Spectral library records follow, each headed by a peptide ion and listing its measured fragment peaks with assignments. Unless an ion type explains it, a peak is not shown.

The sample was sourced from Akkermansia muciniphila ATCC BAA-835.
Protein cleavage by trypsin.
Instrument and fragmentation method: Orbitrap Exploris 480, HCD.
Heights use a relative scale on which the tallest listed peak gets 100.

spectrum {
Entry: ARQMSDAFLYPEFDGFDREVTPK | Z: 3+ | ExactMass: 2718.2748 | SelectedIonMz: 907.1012
• 120.081 : 32 [imm F]
• 129.102 : 18 [y1-H2O]
• 136.075 : 72 [imm Y]
• 147.113 : 13 [y1]
• 199.107 : 6 [int(TP)]
• 211.119 : 4 [b2-NH3]
• 226.155 : 16 [y2-H2O]
• 227.102 : 12 [int(PE)]
• 228.145 : 3 [b2]
• 244.165 : 100 [y2]
• 345.213 : 19 [y3]
• 365.216 : 12 [y6 2+]
• 374.171 : 3 [int(PEF)]
• 380.675 : 6 [b7 2+]
• 444.282 : 5 [y4]
• 454.207 : 16 [b8 2+]
• 489.198 : 8 [int(PEFD)]
• 510.751 : 10 [b9 2+]
• 524.775 : 35 [y9 2+]
• 592.284 : 5 [b10 2+]
• 655.822 : 12 [y11 2+]
• 689.303 : 32 [b6]
• 759.868 : 5 [y13-H2O 2+]
• 760.345 : 34 [b7]
• 768.870 : 60 [y13 2+]
• 844.452 : 4 [y7]
• 850.400 : 17 [y14 2+]
• 901.104 : 11 [precursor-H2O 3+]
• 901.431 : 25 [precursor-NH3 3+]
• 992.500 : 17 [a9]
• 1020.492 : 82 [b9]
• 1048.542 : 22 [y9]
• 1138.514 : 13 [b19 2+]
• 1155.559 : 16 [a10]
• 1163.572 : 15 [y10]
• 1183.555 : 63 [b10]
• 1188.047 : 14 [b20 2+]
• 1188.542 : 25 [b20 2+ isotope]
• 1229.563 : 20 [b21-H2O 2+]
• 1238.565 : 51 [b21 2+]
• 1278.586 : 4 [b22-NH3 2+]
• 1310.638 : 13 [y11]
• 1409.653 : 8 [b12]
• 1439.678 : 7 [y12]
• 1518.716 : 4 [y13-H2O]
• 1519.726 : 5 [y13-H2O isotope]
• 1536.733 : 47 [y13]
• 1671.760 : 9 [b14]
• 1699.781 : 5 [y14]
}
Estimated confidence: 99%

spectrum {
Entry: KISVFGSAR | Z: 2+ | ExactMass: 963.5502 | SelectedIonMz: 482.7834
• 101.107 : 2 [a1]
• 112.087 : 4 [imm R-NH3]
• 158.093 : 8 [y1-NH3]
• 175.119 : 51 [y1]
• 224.175 : 3 [b2-H2O]
• 242.186 : 5 [b2]
• 390.210 : 6 [y4]
• 537.279 : 21 [y5]
• 636.348 : 9 [y6]
• 723.378 : 100 [y7]
• 836.462 : 30 [y8]
}
Estimated confidence: 99%

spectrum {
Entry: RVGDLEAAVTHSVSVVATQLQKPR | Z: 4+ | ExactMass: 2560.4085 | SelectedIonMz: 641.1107
• 101.071 : 24 [imm Q]
• 102.055 : 27 [imm E]
• 110.071 : 38 [imm H]
• 120.080 : 43 [b2-NH3 2+]
• 143.118 : 84 [int(AV-CO)]
• 171.113 : 59 [int(AV)]
• 272.171 : 43 [y2]
• 371.196 : 23 [b7 2+]
• 400.267 : 30 [y3]
• 435.762 : 20 [y7 2+]
• 471.275 : 19 [y8 2+]
• 517.300 : 22 [y14 3+]
• 528.329 : 64 [y4]
• 575.304 : 22 [b11 2+]
• 618.820 : 34 [b12 2+]
• 636.608 : 63 [precursor-H2O 4+]
• 636.855 : 86 [precursor-NH3 4+]
• 637.107 : 64 [precursor-NH3 4+ isotope]
• 659.348 : 26 [b13-H2O 2+]
• 663.398 : 19 [y12 2+]
• 668.351 : 27 [b13 2+]
• 670.349 : 22 [b6]
• 702.862 : 56 [b14-H2O 2+]
• 706.911 : 41 [y13 2+]
• 711.870 : 73 [b14 2+]
• 741.392 : 29 [b7]
• 752.399 : 100 [b15-H2O 2+]
• 761.401 : 70 [b15 2+]
• 769.472 : 36 [y6]
• 775.444 : 37 [y14 2+]
• 810.938 : 63 [b16 2+]
• 812.425 : 55 [b8]
• 825.958 : 29 [y15 2+]
• 846.459 : 38 [b17 2+]
• 870.521 : 36 [y7]
• 887.978 : 21 [b18-H2O 2+]
• 894.469 : 18 [b9-NH3]
• 911.499 : 29 [b9]
• 941.538 : 63 [y8]
• 961.012 : 15 [b19 2+]
• 1012.539 : 27 [b10]
• 1040.618 : 15 [y9]
}
Estimated confidence: 99%

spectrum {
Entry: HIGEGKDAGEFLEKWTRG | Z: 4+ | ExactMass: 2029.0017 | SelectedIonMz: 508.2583
• 102.055 : 14 [imm E]
• 110.071 : 63 [imm H]
• 120.081 : 25 [imm F]
• 129.065 : 3 [int(AG)]
• 159.076 : 9 [int(GE-CO)]
• 159.092 : 6 [imm W]
• 186.123 : 9 [int(GK)]
• 187.071 : 12 [int(GE)]
• 223.155 : 57 [a2]
• 232.141 : 3 [y2]
• 244.093 : 6 [int(GEG)]
• 251.150 : 47 [b2]
• 251.624 : 5 [y4-NH3 2+]
• 258.108 : 5 [int(AGE)]
• 277.118 : 3 [int(EF)]
• 290.160 : 3 [b3-H2O]
• 315.673 : 8 [y5-NH3 2+]
• 324.181 : 10 [y5 2+]
• 333.188 : 26 [y3]
• 334.140 : 5 [int(GEF)]
• 360.176 : 8 [b7-H2O 2+]
• 369.182 : 20 [b7 2+]
• 373.133 : 5 [int(DAGE)]
• 379.701 : 7 [y6-H2O 2+]
• 388.706 : 6 [y6 2+]
• 404.704 : 10 [b8 2+]
• 409.219 : 3 [a4]
• 437.213 : 20 [b4]
• 445.248 : 7 [y7 2+]
• 476.224 : 8 [b5-H2O]
• 488.730 : 7 [b10-H2O 2+]
• 494.236 : 19 [b5]
• 497.733 : 18 [b10 2+]
• 503.754 : 7 [precursor-H2O 4+]
• 504.004 : 15 [precursor-NH3 4+]
• 504.254 : 11 [precursor-NH3 4+ isotope]
• 518.782 : 18 [y8 2+]
• 519.268 : 100 [y4]
• 531.941 : 10 [y14 3+]
• 562.258 : 12 [b11-H2O 2+]
• 571.262 : 21 [b11 2+]
• 574.795 : 4 [y9-NH3 2+]
• 574.950 : 4 [y15 3+]
• 583.304 : 5 [y9 2+]
• 593.959 : 24 [y16 3+]
• 600.299 : 3 [b16 3+]
• 602.808 : 4 [y10-H2O 2+]
• 611.815 : 31 [y10 2+]
• 622.330 : 9 [b6]
• 627.811 : 4 [b12 2+]
• 628.309 : 4 [b12 2+ isotope]
• 631.656 : 14 [y17 3+]
• 638.330 : 3 [y11-H2O 2+]
• 695.839 : 4 [y12-H2O 2+]
• 696.341 : 8 [y12-NH3 2+]
• 704.846 : 58 [y12 2+]
• 737.349 : 4 [b7]
• 758.389 : 3 [y6-H2O]
• 776.404 : 44 [y6]
• 889.492 : 14 [y7]
• 994.456 : 5 [b10]
• 1036.557 : 10 [y8]
}
Estimated confidence: 99%

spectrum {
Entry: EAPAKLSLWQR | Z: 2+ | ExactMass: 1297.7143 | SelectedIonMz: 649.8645
• 101.107 : 4 [imm K]
• 102.055 : 3 [a1]
• 173.092 : 11 [a2]
• 175.119 : 8 [y1]
• 183.076 : 4 [b2-H2O]
• 201.087 : 6 [b2]
• 280.129 : 5 [b3-H2O]
• 297.192 : 21 [int(PAK)]
• 298.141 : 3 [b3]
• 303.176 : 3 [y2]
• 410.276 : 9 [int(PAKL)]
• 465.779 : 18 [y7 2+]
• 489.256 : 9 [y3]
• 501.301 : 6 [y8 2+]
• 540.819 : 3 [y9-H2O 2+]
• 541.312 : 3 [y9-NH3 2+]
• 549.824 : 100 [y9 2+]
• 585.342 : 15 [y10 2+]
• 592.347 : 6 [b6-H2O]
• 602.343 : 8 [y4]
• 640.858 : 37 [precursor-H2O 2+]
• 689.372 : 60 [y5]
• 802.456 : 66 [y6]
• 930.552 : 27 [y7]
• 1001.588 : 20 [y8]
• 1098.641 : 21 [y9]
}
Estimated confidence: 99%